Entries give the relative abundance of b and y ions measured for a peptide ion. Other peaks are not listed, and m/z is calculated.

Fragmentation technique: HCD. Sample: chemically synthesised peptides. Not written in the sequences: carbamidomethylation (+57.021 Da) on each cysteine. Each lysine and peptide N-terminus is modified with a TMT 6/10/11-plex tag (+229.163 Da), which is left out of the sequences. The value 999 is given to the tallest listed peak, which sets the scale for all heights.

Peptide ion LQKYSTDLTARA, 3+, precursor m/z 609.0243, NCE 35
343.2543 = 166 b1
414.7890 = 83 b3++
496.3207 = 83 b4++
531.3250 = 416 y5
539.8367 = 166 b5++
647.8740 = 999 b7++
704.4160 = 166 b8++
741.9093 = 166 y11++
754.9399 = 166 b9++
790.4584 = 83 b10++

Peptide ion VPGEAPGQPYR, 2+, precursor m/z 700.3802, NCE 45
175.1190 = 579 y1
329.2386 = 999 b1
338.1823 = 40 y2
359.1876 = 10 y6++
426.2914 = 10 b2
435.2350 = 240 y3
483.3128 = 30 b3
563.2936 = 20 y4
612.3555 = 160 b4
620.3151 = 30 y5
717.3679 = 180 y6
788.4050 = 200 y7
837.4668 = 20 b7
917.4476 = 20 y8
974.4690 = 50 y9
1071.5217 = 210 y10

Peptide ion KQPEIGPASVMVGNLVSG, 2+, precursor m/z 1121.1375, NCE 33
587.4281 = 120 b1
683.9084 = 390 b9++
715.4867 = 190 b2
733.4426 = 709 b10++
798.9628 = 999 b11++
848.4970 = 509 b12++
877.0078 = 390 b13++
934.0292 = 789 b14++
941.5820 = 140 b4
990.5712 = 559 b15++
1040.1055 = 140 b16++
1054.6661 = 200 b5
1083.6215 = 50 b17++
1111.6876 = 100 b6
1279.7775 = 50 b8
1366.8094 = 50 b9
1465.8779 = 80 b10
1596.9183 = 60 b11